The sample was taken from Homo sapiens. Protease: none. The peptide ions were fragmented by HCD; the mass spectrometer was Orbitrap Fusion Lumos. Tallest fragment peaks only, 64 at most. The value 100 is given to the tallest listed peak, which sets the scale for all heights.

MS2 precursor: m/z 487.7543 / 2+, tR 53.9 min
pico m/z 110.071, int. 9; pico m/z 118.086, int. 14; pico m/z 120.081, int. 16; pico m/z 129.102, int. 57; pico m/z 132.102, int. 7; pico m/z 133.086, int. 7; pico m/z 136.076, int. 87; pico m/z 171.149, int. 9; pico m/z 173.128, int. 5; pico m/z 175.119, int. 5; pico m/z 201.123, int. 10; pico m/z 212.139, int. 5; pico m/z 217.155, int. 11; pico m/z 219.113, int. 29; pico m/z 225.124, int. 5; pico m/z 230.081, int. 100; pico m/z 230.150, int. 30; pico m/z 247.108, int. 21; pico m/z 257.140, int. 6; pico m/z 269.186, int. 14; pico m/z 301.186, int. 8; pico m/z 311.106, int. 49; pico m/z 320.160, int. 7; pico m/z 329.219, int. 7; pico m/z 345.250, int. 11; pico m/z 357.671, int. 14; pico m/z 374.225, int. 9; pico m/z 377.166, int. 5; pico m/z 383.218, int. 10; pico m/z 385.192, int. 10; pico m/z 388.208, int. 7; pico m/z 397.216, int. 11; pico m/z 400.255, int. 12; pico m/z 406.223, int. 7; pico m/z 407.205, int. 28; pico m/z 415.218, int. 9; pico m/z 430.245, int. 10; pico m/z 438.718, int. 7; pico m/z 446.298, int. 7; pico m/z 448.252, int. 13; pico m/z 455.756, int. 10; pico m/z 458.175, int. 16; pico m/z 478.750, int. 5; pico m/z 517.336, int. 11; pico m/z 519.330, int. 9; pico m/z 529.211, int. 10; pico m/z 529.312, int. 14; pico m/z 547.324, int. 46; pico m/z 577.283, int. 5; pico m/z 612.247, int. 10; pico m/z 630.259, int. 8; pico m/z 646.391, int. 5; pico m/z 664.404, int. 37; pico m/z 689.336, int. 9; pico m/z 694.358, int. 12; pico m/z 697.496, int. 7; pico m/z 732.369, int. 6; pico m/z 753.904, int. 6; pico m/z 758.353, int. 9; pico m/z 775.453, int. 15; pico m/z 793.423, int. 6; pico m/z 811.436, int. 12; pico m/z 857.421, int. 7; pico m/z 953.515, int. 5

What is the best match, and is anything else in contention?
YM[Oxidation]FATKVV (prob. 0.99)

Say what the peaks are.
118.086 is y1, 120.081 is Imm-F, 136.076 is Imm-Y, 217.155 is y2, 247.108 is b2-CH4SO, 301.186 is internal-ATK, 311.106 is b2, 320.160 is internal-FAT, 329.219 is internal-TKV, 345.250 is y3, 374.225 is y7-CH4SO++, 397.216 is y7-H2O++, 400.255 is internal-ATKV, 406.223 is y7++, 446.298 is y4, 455.756 is precursor-CH4SO++, 458.175 is b3, 478.750 is precursor-H2O++, 517.336 is y5, 529.211 is b4, 612.247 is b5-H2O, 630.259 is b5, 646.391 is y6-H2O, 664.404 is y6, 694.358 is b6-CH4SO, 758.353 is b6, 793.423 is y7-H2O, 811.436 is y7, 857.421 is b7